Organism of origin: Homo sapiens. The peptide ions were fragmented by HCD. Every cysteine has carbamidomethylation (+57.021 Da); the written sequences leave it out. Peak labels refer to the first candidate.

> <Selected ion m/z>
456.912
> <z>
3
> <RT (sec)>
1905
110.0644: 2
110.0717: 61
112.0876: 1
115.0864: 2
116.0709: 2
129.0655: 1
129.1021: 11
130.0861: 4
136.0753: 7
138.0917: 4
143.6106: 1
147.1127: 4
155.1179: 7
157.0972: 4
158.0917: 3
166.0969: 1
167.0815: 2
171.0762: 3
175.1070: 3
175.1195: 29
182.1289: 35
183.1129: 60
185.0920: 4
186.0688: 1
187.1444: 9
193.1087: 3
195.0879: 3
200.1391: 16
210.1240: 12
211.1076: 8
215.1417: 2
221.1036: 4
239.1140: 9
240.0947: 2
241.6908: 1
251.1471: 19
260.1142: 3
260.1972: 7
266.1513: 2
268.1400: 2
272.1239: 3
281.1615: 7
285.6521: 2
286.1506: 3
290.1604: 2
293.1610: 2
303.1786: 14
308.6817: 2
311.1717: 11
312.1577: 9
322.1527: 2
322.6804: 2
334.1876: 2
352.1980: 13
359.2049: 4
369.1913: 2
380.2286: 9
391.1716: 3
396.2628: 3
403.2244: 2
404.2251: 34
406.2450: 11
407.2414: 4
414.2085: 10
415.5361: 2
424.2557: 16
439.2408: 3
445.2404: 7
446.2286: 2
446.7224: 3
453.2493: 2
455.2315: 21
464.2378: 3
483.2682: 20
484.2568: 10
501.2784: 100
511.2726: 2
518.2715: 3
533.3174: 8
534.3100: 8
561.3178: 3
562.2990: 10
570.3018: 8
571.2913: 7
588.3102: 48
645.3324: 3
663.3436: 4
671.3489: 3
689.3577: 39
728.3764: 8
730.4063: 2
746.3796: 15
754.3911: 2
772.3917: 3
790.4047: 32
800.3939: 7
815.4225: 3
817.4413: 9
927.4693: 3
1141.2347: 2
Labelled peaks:
175.1195 y(1) +R
303.1786 y(2) +Q
404.2251 y(3) +T
501.2784 y(4) +P
251.1471 y(4)^2
588.3102 y(5) +S
689.3577 y(6) +T
790.4047 y(7) +T
927.4693 y(8) +H
464.2378 y(8)^2
290.1604 b(5)^2
158.0917 y(1)-NH3
286.1506 y(2)-NH3
483.2682 y(4)-H2O
484.2568 y(4)-NH3
570.3018 y(5)-H2O
285.6521 y(5)-H2O^2
671.3489 y(6)-H2O
772.3917 y(7)-H2O
455.2315 y(8)-H2O^2
210.1240 b(2)-H2O
211.1076 b(2)-NH3
311.1717 b(3)-H2O
312.1577 b(3)-NH3
424.2557 b(4)-H2O
561.3178 b(5)-H2O
562.2990 b(5)-NH3
281.1615 b(5)-H2O^2
663.3436 b(6)-NH3
200.1391 a(2)
157.0972 int SP-CO
167.0815 int SP-H2O
185.0920 int SP
221.1036 int HT-H2O
239.1140 int HT
334.1876 int TLH-H2O
352.1980 int TLH
453.2493 int TLHT
110.0717 Imm-H
112.0876 Imm-R-NH3
Candidates:
#1 QVTLHTTSPTQR 0.99
Mods: none; Formula: C57H97N19O20; Calculated mass: 1367.7157 Da; Intensity explained: 64%; Source protein: Coagulation factor XI (F11, P03951); Location: 402-413; Measured neutral mass: 1367.714 Da